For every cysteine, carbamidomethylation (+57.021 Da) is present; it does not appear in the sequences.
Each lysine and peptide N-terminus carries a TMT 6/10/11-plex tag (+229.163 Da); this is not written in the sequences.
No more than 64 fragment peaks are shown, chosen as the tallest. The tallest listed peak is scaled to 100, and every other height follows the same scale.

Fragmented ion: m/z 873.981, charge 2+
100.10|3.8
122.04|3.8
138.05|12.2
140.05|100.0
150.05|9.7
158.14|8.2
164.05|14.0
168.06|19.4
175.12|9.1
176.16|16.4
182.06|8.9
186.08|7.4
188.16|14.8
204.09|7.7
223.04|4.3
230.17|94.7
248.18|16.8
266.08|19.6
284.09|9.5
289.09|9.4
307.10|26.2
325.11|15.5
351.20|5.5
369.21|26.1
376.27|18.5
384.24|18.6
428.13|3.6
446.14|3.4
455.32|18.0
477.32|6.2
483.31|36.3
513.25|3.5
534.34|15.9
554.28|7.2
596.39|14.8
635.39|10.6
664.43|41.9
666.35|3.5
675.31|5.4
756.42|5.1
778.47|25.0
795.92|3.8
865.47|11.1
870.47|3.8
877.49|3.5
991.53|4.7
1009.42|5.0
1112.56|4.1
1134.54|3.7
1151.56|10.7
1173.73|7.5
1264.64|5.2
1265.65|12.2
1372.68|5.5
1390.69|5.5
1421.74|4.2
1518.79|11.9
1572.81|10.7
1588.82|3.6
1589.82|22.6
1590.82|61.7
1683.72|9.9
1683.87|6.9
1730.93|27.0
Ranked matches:
1) PGVICNNQTGTK - very high, 99%
Chemical formula: C68[13C]8H129N19[15N]2O23S | Intensity explained: 30% | Bonds covered: 9 of 11 | Protein match: Large ribosomal subunit protein uL6 (NEMVEDRAFT_v1g242566, A7S3C2) | Organism: Nematostella vectensis | Neutral mass: 1745.947 Da
Fragment matches:
intact tag 230.17
y1 376.27
b2 384.24
a3 455.32
y2 477.32
b3 483.31
y3 534.34
b4 596.39
y4 635.39
b5 756.42
p-NH3(2+) 865.47
b6 870.47
y6 877.49
y7 991.53
b8 1112.56
y8-NH3 1134.54
y8 1151.56
y9 1264.64

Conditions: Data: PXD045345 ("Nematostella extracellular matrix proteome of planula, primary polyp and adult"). The sample material stems from Nematostella vectensis. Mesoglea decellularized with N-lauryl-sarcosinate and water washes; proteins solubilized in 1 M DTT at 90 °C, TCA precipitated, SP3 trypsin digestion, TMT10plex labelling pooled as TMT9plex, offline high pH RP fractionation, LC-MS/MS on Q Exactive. Peptides were produced with trypsin as the protease. Run on Q Exactive.